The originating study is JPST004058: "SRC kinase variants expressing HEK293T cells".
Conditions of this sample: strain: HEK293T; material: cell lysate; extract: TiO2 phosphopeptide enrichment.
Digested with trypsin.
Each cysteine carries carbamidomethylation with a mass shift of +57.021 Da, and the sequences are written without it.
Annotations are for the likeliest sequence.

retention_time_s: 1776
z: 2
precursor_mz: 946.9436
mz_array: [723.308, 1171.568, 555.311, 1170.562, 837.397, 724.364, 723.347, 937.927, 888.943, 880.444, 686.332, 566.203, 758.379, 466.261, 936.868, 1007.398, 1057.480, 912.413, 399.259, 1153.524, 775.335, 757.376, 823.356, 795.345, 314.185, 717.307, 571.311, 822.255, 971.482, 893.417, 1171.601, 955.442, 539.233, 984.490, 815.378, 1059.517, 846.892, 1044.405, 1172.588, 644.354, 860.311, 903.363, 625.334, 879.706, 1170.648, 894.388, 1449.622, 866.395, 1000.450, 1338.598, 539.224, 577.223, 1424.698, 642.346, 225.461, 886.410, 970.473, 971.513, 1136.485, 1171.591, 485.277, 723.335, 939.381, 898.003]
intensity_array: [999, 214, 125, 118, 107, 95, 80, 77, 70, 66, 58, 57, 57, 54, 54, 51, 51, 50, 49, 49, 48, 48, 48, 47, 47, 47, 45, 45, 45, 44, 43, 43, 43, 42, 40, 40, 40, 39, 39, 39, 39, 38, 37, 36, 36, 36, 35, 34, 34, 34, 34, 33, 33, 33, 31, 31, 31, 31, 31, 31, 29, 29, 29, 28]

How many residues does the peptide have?
A total of 17 residues.

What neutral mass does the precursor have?
Multiplying (m/z − 1.00728) by 2 gives a neutral mass of 1891.873 Da.

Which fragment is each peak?
ion	m/z
y4	539.224
y6 +PS	723.308
y8 +GI	893.417
y10 +EN	1136.485
y15^2	846.892
b5	555.311
b6 +S	642.346
b7 +D	757.376
b8 +E	886.410
b9 +N	1000.450
b10 +G	1057.480
b11 +I	1170.562
y6-98	625.334
b11-17	1153.524
precursor-18^2	937.927

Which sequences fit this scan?
AELLQSDENGIPSS[+79.9663]PQK (fairly confident, 85%); alternatively something unlisted (doubtful, 15%)